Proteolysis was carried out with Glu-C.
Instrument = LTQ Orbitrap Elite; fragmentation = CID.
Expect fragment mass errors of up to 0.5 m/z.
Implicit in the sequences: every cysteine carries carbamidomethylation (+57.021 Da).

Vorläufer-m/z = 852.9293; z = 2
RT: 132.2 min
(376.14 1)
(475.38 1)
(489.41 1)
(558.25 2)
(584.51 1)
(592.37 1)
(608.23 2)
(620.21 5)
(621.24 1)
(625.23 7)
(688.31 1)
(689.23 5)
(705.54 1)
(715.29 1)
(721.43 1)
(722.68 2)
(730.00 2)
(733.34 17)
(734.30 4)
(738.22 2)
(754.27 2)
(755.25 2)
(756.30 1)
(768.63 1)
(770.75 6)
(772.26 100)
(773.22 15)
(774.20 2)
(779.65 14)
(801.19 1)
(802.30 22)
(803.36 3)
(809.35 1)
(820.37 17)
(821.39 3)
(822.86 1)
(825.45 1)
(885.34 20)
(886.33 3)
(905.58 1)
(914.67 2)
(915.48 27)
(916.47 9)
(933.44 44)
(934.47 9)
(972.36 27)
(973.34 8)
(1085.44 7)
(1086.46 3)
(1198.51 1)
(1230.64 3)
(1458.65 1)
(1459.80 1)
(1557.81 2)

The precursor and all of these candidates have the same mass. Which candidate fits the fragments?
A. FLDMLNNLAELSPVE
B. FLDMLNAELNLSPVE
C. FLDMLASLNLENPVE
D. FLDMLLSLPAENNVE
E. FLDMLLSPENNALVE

The answer is D. The b and y ion matches total 7 for A, 8 for B, 6 for C, 14 for D and 10 for E.

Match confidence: very strong, 99%
Ion assignments: y7 at 772.26, y8 at 885.34, y9 at 972.36, y10 at 1085.44, b3 at 376.14, b5 at 620.21, b6 at 733.34, b7 at 820.37, b8 at 933.44, b11 at 1230.64, b13 at 1458.65, y7-H2O at 754.27, y7-NH3 at 755.25, b7-H2O at 802.30, b8-H2O at 915.48, b5 isotope at 621.24, b6 isotope at 734.30, y7-NH3 isotope at 756.30, y7 isotope at 773.22, b7 isotope at 821.39, y8 isotope at 886.33, b8-H2O isotope at 916.47, b8 isotope at 934.47, y9 isotope at 973.34, y10 isotope at 1086.46, b13 isotope at 1459.80